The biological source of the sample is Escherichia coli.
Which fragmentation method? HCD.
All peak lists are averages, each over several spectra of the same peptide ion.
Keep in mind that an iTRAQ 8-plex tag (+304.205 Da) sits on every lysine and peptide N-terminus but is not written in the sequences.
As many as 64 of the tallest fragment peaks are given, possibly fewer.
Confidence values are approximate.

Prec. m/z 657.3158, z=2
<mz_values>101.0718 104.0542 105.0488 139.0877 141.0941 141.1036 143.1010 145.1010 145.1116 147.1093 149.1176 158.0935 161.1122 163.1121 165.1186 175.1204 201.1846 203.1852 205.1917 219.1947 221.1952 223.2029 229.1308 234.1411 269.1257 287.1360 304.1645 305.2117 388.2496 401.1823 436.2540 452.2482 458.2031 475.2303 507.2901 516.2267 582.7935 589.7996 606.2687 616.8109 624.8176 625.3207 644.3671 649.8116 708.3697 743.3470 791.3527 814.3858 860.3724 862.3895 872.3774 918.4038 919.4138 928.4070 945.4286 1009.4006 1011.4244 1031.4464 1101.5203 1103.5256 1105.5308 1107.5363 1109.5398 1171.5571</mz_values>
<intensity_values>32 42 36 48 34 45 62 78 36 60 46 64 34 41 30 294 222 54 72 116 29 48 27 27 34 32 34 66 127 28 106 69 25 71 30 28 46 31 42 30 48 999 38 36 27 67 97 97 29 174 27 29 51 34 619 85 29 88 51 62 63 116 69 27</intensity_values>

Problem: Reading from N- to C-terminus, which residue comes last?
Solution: Arginine, R.

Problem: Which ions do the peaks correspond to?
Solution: y(1) = 175.12; y(2) = 304.16; y(4) = 475.23; y(5) = 606.27; y(7) = 791.35; y(8) = 862.39; b(1) = 452.25; b(4) = 708.37; y(1)-17 = 158.09; y(2)-17 = 287.14; y(3)-17 = 401.18; y(4)-17 = 458.20; b(4)-64 = 644.37; precursor-64^2 = 625.32; Imm-Q = 101.07; Imm-M = 104.05; whole tag = 305.21

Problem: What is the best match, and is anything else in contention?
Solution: M[+15.9949]AGQMGNER [99%]